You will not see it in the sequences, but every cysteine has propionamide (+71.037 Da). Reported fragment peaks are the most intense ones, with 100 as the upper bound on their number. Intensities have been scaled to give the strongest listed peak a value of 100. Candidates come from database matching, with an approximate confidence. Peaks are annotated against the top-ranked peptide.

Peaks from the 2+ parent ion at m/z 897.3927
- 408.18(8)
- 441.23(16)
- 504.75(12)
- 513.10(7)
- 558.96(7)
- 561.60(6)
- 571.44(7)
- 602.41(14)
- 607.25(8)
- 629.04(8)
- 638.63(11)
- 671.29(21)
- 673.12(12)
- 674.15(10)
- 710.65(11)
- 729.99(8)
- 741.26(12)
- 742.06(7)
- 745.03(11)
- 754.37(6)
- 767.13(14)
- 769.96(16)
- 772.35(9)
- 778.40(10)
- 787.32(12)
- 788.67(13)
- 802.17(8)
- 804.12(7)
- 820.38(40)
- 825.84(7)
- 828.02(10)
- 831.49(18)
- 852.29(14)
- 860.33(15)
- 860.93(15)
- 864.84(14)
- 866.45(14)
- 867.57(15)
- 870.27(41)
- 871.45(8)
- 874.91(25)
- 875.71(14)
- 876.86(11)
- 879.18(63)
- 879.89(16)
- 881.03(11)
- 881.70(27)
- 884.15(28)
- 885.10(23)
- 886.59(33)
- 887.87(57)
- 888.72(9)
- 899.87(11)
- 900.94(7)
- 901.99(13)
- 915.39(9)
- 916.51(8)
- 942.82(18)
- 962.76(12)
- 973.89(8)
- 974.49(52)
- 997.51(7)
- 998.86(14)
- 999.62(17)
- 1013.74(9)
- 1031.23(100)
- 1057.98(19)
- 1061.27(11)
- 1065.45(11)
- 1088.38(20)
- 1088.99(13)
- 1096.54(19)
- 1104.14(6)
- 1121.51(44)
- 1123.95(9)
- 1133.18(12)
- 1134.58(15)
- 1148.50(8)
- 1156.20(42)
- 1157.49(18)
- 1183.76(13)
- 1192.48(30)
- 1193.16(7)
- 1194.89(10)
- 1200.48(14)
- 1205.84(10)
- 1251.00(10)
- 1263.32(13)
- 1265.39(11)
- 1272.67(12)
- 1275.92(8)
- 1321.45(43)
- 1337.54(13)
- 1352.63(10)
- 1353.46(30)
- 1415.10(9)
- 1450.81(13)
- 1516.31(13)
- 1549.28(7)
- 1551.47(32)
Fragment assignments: y3 at 441.23, y8 at 974.49, y9 at 1121.51, y9++ at 561.60, y10 at 1192.48, y11 at 1321.45, y13 at 1551.47, b5 at 602.41, b6 at 673.12, b7 at 820.38, b12 at 1353.46
Interpretation: NQTEEAFSTMDVYMK (prob. 99%)
Molecular formula: C76H116N18O28S2
Mass error: +3.4 ppm
Matched intensity: 19%
From protein: LemA family protein (CPZ25_016500, A0A4P9CB78)
Protein positions: 30-44
Organism: Eubacterium maltosivorans
Observed mass: 1792.771 Da

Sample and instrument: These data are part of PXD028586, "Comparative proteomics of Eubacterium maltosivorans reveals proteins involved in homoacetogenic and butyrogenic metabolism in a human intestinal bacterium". This one is from Eubacterium maltosivorans. Sample conditions: material: cells; time: late exponential phase. The digestion used trypsin. The measurements used LTQ Orbitrap as the mass spectrometer and CID for fragmentation. The fragment scans are low resolution (about ±0.5 m/z).